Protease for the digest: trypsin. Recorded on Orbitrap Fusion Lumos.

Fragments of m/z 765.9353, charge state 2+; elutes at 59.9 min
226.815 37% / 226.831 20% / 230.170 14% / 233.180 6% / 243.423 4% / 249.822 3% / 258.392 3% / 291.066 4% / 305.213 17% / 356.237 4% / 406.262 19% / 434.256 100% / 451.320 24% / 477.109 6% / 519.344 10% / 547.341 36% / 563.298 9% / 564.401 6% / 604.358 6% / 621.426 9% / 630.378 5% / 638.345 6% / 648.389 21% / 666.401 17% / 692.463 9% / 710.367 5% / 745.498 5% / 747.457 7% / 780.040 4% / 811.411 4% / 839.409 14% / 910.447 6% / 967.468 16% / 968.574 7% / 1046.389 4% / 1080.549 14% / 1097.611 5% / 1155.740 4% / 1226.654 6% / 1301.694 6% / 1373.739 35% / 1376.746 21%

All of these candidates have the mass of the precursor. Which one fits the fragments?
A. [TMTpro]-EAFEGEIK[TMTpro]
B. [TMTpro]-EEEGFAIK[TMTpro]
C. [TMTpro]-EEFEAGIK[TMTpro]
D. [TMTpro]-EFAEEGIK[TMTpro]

The peptide is [TMTpro]-EEFEAGIK[TMTpro] (C).

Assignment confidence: almost certain, 99%
Marked peaks:
305.213: cleaved tag
406.262: a(1)
434.256: b(1)
451.320: y(1)
563.298: b(2)
564.401: y(2)
621.426: y(3)
692.463: y(4)
710.367: b(3)
811.411: a(4)
839.409: b(4)
910.447: b(5)
967.468: b(6)
968.574: y(6)
1080.549: b(7)
1097.611: y(7)